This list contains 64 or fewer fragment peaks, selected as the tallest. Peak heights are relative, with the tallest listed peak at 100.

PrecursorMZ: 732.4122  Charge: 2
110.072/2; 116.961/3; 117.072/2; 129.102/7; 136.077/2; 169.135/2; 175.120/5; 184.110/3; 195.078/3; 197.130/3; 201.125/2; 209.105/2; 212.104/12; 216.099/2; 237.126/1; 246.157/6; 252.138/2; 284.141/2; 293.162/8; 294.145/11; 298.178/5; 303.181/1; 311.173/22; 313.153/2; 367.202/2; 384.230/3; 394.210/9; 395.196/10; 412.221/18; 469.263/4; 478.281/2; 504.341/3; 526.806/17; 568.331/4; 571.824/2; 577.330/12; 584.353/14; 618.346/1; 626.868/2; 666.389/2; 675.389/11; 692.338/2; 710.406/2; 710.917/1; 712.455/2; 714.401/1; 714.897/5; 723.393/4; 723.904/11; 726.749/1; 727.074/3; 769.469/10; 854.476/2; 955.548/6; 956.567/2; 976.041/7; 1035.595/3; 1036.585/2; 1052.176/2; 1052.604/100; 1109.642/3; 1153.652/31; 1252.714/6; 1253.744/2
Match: NPVTPWGKPALGAR - 99%
Mods: none | Calculated monoisotopic mass: 1462.8045 Da | Error: +3.7 ppm | Bond coverage: 11 of 13
Fragment ions: 175.120 y1+, 246.157 y2+, 303.181 y3+, 584.353 y6+, 712.455 y7+, 769.469 y8+, 955.548 y9+, 478.281 y9++, 1052.604 y10+, 526.806 y10++, 1153.652 y11+, 577.330 y11++, 1252.714 y12+, 626.868 y12++, 675.389 y13++, 212.104 b2+, 311.173 b3+, 412.221 b4+, 618.346 y12-NH3++, 666.389 y13-H2O++, 195.078 b2-NH3+, 293.162 b3-H2O+, 294.145 b3-NH3+, 394.210 b4-H2O+, 395.196 b4-NH3+, 184.110 a2+, 723.904 precursor-NH3++, 169.135 PV-CO internal, 197.130 PV internal, 201.125 VT internal, 284.141 PW internal, 298.178 PVT internal

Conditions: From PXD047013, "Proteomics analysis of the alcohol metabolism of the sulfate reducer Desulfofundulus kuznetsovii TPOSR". Organism: Desulfofundulus sp. TPOSR. Experimental condition: strain: TPOSR (DSM 110707); genome: GCF_011393055.1; material: cells; treatment: lactate (20 mM) as electron donor; time: mid-exponential phase. Protein digestion was performed with trypsin. The instrument in this experiment was Orbitrap Exploris 480; ions were fragmented by HCD.